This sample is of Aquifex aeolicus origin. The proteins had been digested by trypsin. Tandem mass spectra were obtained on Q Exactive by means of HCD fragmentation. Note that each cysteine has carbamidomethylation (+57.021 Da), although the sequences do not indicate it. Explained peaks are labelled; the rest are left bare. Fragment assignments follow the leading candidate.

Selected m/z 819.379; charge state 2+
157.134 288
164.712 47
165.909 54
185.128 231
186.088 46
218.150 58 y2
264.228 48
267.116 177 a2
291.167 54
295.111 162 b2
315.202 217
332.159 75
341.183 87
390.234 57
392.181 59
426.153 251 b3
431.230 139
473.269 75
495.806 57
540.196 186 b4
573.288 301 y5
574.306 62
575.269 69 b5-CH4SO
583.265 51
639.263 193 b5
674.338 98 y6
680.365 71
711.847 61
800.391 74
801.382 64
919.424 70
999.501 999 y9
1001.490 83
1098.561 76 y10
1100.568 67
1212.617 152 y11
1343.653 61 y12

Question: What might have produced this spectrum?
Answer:
1) M[Oxidation]FMNVPEVTPEEAK, probability 0.99

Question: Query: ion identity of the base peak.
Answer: mz=999.501; ion=y9; description=the last 9 residues (PEVTPEEAK), charge 1+

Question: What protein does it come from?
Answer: Rhodanese domain-containing protein (aq_477, O66774), residues 1 to 14.

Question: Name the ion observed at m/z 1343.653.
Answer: The peak at m/z 1343.653 belongs to y12, i.e. the last 12 residues (MNVPEVTPEEAK), charge 1+.